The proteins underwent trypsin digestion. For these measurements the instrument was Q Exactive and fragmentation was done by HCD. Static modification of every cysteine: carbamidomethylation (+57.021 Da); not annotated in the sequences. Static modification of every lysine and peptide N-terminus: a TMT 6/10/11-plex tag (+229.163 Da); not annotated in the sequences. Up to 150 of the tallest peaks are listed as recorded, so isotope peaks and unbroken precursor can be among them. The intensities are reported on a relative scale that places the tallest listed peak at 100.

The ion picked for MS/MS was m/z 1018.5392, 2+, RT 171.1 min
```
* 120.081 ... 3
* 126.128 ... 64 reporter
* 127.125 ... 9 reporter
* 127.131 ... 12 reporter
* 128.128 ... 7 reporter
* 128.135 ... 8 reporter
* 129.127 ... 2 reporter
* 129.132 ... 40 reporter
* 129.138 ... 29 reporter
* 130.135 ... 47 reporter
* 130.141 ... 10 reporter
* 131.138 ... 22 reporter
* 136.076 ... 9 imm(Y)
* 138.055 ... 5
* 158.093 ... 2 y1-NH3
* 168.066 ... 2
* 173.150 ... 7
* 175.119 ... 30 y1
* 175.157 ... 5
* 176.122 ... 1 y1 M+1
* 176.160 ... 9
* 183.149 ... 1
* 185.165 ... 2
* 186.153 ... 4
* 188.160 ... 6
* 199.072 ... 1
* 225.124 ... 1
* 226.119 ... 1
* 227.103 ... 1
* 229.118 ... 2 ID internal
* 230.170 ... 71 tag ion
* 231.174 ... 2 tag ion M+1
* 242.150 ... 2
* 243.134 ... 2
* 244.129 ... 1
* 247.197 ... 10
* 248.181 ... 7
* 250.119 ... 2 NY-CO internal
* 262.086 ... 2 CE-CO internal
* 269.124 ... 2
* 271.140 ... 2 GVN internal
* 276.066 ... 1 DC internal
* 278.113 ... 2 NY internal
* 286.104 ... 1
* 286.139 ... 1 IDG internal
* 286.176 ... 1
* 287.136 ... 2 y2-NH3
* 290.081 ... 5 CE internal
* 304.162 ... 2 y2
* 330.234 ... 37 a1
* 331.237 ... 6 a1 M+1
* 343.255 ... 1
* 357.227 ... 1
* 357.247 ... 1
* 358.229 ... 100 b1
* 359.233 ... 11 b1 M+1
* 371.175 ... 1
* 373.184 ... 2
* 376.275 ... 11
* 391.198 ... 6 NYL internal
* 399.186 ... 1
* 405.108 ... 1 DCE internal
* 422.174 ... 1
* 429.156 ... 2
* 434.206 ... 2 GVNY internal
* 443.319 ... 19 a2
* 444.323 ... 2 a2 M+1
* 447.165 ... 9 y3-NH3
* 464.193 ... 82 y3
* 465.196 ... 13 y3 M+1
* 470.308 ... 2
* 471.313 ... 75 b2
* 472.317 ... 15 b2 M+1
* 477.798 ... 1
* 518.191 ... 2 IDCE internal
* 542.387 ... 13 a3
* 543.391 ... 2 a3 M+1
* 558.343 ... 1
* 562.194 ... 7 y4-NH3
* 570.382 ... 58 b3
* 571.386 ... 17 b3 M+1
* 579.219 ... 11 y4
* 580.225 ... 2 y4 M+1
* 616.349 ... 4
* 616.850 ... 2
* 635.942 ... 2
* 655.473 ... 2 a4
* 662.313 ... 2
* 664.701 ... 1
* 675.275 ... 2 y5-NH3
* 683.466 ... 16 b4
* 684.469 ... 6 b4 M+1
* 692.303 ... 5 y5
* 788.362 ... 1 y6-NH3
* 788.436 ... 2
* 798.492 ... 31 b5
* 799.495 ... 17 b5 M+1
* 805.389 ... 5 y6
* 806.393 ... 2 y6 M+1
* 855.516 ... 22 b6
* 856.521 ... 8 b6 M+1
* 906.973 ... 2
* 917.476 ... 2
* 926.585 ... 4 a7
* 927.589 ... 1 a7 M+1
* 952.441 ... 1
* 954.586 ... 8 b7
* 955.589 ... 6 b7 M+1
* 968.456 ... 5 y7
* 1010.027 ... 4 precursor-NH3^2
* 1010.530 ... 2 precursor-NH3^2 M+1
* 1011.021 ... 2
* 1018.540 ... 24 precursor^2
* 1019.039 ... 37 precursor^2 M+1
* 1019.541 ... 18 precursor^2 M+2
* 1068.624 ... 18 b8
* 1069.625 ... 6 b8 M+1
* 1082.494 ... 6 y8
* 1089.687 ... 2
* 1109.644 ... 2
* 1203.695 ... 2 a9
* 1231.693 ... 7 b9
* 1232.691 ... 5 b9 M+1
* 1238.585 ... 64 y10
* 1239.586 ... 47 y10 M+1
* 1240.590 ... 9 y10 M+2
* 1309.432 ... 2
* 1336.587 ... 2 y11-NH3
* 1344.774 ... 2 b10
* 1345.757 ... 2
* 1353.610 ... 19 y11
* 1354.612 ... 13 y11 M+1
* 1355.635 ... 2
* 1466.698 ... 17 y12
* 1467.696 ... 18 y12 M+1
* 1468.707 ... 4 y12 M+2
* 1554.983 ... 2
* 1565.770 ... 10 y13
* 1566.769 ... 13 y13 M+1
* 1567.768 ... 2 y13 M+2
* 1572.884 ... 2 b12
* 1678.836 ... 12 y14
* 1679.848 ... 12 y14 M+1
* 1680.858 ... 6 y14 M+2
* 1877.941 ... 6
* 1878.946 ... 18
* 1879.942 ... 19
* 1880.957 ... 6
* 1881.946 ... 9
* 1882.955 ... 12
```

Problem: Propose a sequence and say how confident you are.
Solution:
* QLVIDGVNYLIDCER (confident)

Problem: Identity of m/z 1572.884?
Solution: The ion b12 gives the peak at m/z 1572.884; it corresponds to the first 12 residues (QLVIDGVNYLID), charge 1+.

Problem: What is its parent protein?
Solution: Creatine kinase U-type, mitochondrial (CKMT1A, P12532), residues 384 to 398.

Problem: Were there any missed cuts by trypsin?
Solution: No missed sites.

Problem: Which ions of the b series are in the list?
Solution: b1, b2, b3, b4, b5, b6, b7, b8, b9, b10 and b12.